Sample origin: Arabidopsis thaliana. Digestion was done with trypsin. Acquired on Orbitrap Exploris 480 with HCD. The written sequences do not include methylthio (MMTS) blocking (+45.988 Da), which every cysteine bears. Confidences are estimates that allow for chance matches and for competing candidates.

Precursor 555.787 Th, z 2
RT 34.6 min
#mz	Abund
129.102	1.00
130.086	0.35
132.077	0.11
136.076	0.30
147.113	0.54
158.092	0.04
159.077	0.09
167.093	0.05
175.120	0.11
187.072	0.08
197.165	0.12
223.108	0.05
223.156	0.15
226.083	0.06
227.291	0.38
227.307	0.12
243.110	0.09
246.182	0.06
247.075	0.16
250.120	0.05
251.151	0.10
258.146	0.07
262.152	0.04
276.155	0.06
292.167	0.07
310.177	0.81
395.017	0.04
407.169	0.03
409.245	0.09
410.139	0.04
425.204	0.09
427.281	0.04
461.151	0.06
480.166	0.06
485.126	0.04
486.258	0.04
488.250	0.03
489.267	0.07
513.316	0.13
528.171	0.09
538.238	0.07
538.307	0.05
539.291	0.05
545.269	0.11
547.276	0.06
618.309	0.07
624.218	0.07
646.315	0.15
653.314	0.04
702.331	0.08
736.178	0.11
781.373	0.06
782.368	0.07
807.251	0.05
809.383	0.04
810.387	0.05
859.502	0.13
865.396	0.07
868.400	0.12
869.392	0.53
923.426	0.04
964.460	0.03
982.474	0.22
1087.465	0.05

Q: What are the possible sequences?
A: KISEEDYVK 99%

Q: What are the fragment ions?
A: y1-H2O (129.102), y1-NH3 (130.086), immonium Y (136.076), y1 (147.113), y2 (246.182), y3 (409.245), internal SEED (461.151), prec-NH3²⁺ (547.276), y5 (653.314), b6 (702.331), b7 (865.396), y7 (869.392), b8 (964.460), y8 (982.474)

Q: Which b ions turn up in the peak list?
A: b6, b7 and b8.

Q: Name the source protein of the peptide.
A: 5-methyltetrahydropteroyltriglutamate--homocysteine methyltransferase 2 (MS2, Q9SRV5), residues 457 to 465 (other genes whose proteins hold it: 2).